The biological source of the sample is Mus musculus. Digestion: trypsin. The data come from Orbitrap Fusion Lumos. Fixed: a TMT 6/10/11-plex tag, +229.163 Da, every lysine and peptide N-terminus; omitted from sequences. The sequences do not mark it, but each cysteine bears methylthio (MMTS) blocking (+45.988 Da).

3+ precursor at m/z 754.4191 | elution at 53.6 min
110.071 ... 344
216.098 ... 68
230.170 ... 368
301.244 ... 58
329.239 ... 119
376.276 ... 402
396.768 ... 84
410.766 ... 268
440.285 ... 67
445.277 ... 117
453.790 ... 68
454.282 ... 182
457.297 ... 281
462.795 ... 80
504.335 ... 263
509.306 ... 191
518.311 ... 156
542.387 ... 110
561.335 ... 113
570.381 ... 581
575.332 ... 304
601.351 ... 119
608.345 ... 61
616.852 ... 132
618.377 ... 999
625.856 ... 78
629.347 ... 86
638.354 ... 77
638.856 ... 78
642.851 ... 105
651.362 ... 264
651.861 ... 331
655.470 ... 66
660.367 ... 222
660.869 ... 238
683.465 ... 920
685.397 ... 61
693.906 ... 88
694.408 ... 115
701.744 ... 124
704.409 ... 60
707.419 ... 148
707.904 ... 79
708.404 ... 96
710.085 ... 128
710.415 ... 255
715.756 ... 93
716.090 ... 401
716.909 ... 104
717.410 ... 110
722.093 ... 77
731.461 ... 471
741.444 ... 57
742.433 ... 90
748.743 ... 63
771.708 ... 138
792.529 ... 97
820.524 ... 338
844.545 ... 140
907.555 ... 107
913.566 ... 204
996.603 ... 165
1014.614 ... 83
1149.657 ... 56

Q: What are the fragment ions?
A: 618.377 y3; 683.465 b4; 570.381 b3; 731.461 y4; 376.276 y1; 230.170 tag ion; 110.071 immonium H; 820.524 b5; 575.332 b8 2+; 457.297 b2; 410.766 b5 2+; 504.335 y2; 660.869 b10-H3PO4 2+ iso1; 660.367 b10-H3PO4 2+; 913.566 y6-H3PO4; 509.306 b7-H2O 2+; 454.282 b6 2+; 518.311 b7 2+; 844.545 y5; 616.852 b9-H2O 2+; 601.351 y3-NH3; 329.239 b1; 445.277 b6-H2O 2+; 717.410 b11-H3PO4 2+ iso1; 542.387 a3; 907.555 b6; 716.909 b11-H3PO4 2+; 792.529 a5; 1014.614 y7-H3PO4; 625.856 b9 2+; 216.098 int SQ; 655.470 a4; 748.743 precursor-NH3 3+; 301.244 a1; 1149.657 b8

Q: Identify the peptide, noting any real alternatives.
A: VQLLHSQNTS(ph)LINQK
How sure: fairly high
Other contenders: VQLLHSQNT(ph)SLINQK [very low]
Same sequence; the site is what is uncertain.

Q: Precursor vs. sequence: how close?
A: Against the calculated m/z of 754.4188, the error is +0.4 ppm.

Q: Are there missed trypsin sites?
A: None present.

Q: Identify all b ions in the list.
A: b1, b2, b3, b4, b5, b6, b7, b8 and b9.

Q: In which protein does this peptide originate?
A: Myosin-6 (Myh6, Q02566), residues 1715 to 1729; the same sequence is also encoded elsewhere (other genes: 1).